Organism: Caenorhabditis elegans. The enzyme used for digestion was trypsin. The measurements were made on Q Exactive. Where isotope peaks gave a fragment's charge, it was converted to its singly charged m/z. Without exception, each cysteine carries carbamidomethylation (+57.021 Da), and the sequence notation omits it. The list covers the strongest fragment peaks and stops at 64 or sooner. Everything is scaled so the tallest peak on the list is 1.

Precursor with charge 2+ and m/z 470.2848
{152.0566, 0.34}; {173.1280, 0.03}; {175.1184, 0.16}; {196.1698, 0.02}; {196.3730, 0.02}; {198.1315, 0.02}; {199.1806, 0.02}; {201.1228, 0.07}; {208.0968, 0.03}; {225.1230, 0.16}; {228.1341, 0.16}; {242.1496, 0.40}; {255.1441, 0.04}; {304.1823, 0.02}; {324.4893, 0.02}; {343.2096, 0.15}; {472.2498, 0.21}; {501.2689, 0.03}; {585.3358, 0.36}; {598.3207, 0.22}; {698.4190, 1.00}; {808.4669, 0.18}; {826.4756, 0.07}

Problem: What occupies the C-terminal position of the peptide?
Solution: Arginine, i.e. R.

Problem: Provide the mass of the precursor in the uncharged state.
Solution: 938.555 Da; that is (m/z − 1.00728) times 2.

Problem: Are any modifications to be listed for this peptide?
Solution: No, none to report.

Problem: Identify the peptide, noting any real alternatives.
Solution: IQLIEAPR
Match confidence: 0.99
Other candidates: none close

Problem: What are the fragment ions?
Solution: 175.1184 = y1, 225.1230 = b2-NH3, 242.1496 = b2, 255.1441 = y2-NH3, 343.2096 = y3, 472.2498 = y4, 585.3358 = y5, 698.4190 = y6, 808.4669 = y7-H2O, 826.4756 = y7

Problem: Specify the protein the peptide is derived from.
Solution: Kettin homolog (ketn-1, V6CLP5), residues 2501 to 2508.

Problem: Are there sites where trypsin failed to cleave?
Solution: No missed sites.